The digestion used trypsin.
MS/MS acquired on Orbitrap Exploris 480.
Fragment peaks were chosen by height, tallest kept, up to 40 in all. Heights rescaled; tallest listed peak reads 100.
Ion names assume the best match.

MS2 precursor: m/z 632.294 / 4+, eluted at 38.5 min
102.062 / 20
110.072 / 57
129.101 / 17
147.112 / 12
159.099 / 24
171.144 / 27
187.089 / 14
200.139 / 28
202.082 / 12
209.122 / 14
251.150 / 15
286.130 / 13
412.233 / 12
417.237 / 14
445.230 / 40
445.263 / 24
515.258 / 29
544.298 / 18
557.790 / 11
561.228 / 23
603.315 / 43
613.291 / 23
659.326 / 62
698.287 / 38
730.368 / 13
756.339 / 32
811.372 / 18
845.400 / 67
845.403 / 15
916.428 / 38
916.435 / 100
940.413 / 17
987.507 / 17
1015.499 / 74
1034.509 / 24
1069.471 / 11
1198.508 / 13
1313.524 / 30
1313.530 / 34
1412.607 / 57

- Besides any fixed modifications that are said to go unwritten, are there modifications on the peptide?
  Yes: deamidation on N6 and methylthio (MMTS) blocking on C19.

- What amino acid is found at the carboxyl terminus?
  Lysine [K].

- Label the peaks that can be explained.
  {"y(1)+": 147.112, "y(3)+": 412.233, "y(4)+": 561.228, "y(5)+": 698.287, "y(6)+": 811.372, "y(7)+": 940.413, "y(8)+": 1069.471, "y(9)+": 1198.508, "y(10)+": 1313.524, "y(11)+": 1412.607, "y(12)++": 756.339, "b(2)+": 251.150, "b(4)+": 445.230, "b(5)+": 544.298, "b(6)+": 659.326, "b(7)+": 730.368, "b(8)+": 845.400, "b(9)+": 916.428, "b(10)+": 1015.499, "b(11)++": 557.790, "y(1)-H2O+": 129.101, "a(4)+": 417.237, "a(10)+": 987.507, "immonium H": 110.072}

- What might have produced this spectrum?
  HLGHVN[Deamidated]ADAVVVDEEELHC[Methylthio]HQK
ID confidence: very high
Also possible: nothing close

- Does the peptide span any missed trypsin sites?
  No.

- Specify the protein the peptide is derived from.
  SH3 domain-containing protein 1 (SH3P1, Q9C865), residues 25 to 46 (not unique: other genes encoding it, 3).

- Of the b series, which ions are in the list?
  b2, b4, b5, b6, b7, b8, b9, b10 and b11.